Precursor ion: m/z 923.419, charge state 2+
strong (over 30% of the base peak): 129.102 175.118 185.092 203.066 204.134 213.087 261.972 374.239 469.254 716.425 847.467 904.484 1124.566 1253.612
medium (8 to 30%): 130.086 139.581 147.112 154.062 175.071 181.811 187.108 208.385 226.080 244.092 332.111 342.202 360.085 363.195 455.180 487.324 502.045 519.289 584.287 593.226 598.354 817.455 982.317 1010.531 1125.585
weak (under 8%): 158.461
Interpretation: SDENFENYMTQIGIGK [confident]
Modifications: none
Elemental formula: C79H120N20O29S
Intensity explained: 56%
Cleavages seen: 11 of 15
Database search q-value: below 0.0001
Protein: Uncharacterized protein (TRIADDRAFT_59086, B3S4H4)
Residues: 15-30
Precursor neutral mass: 1844.823 Da
Order not fixed by the main ion series: S1-D2, N4-F5, T10-Q11, G13-I14
Identified fragments: y1-H2O at 129.102, y1-NH3 at 130.086, y1 at 147.112, a2 at 175.071, y2-NH3 at 187.108, b2 at 203.066, y2 at 204.134, int. EN-H2O at 226.080, int. EN at 244.092, b3 at 332.111, y4 at 374.239, y5 at 487.324, b5 at 593.226, y6-NH3 at 598.354, y7 at 716.425, y8 at 847.467, y9 at 1010.531, y10 at 1124.566, y11 at 1253.612
Likely interfering peptide: M[Oxidation]TFGQNFVSGGLAGVTSR (2+), giving y1 at 175.118, y3 at 363.195, y5 at 519.289, y9 at 817.455, y10 at 904.484

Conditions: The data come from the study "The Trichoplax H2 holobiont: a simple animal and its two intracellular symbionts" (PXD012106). Organism(s): Trichoplax sp. H2. The sample: material: whole animals. Protein cleavage by trypsin. Instrument = Q Exactive; fragmentation = HCD.